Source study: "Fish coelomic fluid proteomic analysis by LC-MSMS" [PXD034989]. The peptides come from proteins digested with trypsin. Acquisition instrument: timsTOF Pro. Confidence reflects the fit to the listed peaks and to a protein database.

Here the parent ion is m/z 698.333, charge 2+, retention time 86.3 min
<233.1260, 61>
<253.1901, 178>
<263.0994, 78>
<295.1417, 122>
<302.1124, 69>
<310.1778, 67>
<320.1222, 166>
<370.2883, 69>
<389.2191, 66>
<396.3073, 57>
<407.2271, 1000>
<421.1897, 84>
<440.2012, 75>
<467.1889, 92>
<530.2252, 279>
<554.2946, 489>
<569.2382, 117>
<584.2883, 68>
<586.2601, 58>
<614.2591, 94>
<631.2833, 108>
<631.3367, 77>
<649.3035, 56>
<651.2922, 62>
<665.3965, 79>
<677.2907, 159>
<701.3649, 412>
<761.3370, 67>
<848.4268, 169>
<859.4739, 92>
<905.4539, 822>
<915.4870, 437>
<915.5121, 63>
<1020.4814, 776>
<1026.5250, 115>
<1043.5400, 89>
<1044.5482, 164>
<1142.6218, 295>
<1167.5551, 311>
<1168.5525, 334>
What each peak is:
- y(2) +YK, 310.1778
- y(3) +P, 407.2271
- y(4) +F, 554.2946
- y(5) +F, 701.3649
- y(6) +F, 848.4268
- y(7) +G, 905.4539
- y(8) +D, 1020.4814
- y(9) +F, 1167.5551
- y(9) 2+, 584.2883
- y(3)-H2O, 389.2191
- b(5)-H2O, 530.2252
- b(6)-H2O, 677.2907
- internal FF, 295.1417
- internal FDG, 320.1222
- internal FDGF, 467.1889
- y(9) M+1, 1168.5525
Proposed peptide: EVFDGFFFPYK - very high, 99%
Modified residues: none
Monoisotopic mass: 1394.6547 Da
Intensity explained: 67%
Observed mass: 1394.651 Da
Order taken from the database: E1-V2, Y10-K11